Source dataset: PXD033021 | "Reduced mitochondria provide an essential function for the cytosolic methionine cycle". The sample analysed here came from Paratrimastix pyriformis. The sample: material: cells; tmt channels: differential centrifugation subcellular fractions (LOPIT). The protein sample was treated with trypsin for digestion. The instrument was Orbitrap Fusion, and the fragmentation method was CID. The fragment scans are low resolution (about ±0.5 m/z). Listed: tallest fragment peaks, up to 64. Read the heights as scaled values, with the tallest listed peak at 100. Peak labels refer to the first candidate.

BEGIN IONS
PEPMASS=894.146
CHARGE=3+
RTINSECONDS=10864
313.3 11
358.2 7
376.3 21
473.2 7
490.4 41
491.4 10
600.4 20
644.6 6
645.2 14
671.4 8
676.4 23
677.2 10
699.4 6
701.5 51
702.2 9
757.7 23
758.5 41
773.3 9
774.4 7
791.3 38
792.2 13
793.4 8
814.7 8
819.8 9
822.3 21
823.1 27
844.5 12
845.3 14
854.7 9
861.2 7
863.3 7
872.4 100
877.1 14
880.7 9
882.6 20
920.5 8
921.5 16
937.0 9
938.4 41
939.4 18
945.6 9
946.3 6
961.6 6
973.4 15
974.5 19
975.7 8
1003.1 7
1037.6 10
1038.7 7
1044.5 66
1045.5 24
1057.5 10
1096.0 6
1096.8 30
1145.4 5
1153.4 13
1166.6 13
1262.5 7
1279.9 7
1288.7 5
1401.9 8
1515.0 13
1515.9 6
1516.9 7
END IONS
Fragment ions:
y1 +K[TMT6plex]	376.3
y2 +N	490.4
y3 +W	676.4
y4 +D	791.3
y5 +F	938.4
y6 +V	1037.6
y7 +E	1166.6
y8 +I	1279.9
y12(2+)	854.7
b6	844.5
b7 +E	973.4
b8 +A	1044.5
b10 +PF	1288.7
b10(2+)	645.2
b11 +L	1401.9
b11(2+)	701.5
b12 +I	1515.0
b13(2+) +E	822.3
b14(2+) +V	872.4
b15(2+) +F	945.6
b16(2+) +D	1003.1
b17(2+) +W	1096.0
b18(2+) +N	1153.4
y1-H2O	358.2
y2-NH3	473.2
y4-H2O	773.3
y5-H2O	920.5
y5-NH3	921.5
y2 M+1	491.4
y3 M+1	677.2
y4 M+1	792.2
y5 M+1	939.4
y6 M+1	1038.7
b8 M+1	1045.5
b12 M+1	1515.9
Peptide matches: {"[TMT6plex]-LC[Carbamidomethyl]GGNLEAPFLIEVFDWNK[TMT6plex]": 0.99}
Intensity explained: 65% | Backbone bonds with an ion: 12 of 18 | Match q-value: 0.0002 | Measured neutral mass: 2679.416 Da | Order not shown by the fragments: L1-L6, P9-F10